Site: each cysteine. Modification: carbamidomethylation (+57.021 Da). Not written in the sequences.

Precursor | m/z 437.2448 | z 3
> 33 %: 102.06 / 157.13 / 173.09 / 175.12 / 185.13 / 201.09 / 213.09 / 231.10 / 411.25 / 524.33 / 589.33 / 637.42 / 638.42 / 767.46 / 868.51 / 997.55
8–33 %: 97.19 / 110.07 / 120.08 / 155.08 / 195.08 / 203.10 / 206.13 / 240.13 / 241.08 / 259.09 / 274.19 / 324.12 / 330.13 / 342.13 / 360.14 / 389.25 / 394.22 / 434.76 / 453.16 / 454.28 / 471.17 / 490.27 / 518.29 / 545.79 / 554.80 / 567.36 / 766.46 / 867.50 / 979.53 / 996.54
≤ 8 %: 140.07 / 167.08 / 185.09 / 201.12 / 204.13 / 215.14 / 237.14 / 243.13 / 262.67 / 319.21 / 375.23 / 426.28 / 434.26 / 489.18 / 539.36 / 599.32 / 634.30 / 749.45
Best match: IAEETEIIHVR (99%)
Monoisotopic mass: 1308.7038 Da
Explained intensity: 46%
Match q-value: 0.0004
Neutral mass: 1308.713 Da
Peptide ends: one end was not made by the enzyme
Ions assigned: 102.06 -> imm(E), 110.07 -> imm(H), 157.13 -> a2, 175.12 -> y1, 185.13 -> b2, 206.13 -> y3 2+, 262.67 -> y4 2+, 274.19 -> y2, 319.21 -> y5 2+, 330.13 -> internal-AEE, 342.13 -> internal-EET-H2O, 360.14 -> internal-EET, 394.22 -> y3-NH3, 411.25 -> y3, 434.26 -> y7 2+, 489.18 -> internal-EETE, 524.33 -> y4, 637.42 -> y5, 766.46 -> y6, 867.50 -> y7, 996.54 -> y8

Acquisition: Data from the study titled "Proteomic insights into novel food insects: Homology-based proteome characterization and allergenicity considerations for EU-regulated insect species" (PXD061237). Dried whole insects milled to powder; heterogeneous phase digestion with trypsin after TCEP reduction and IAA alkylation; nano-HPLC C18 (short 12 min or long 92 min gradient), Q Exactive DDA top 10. Recorded for this sample: material: dried whole insect powder. Digested with trypsin. Spectra from Q Exactive HF.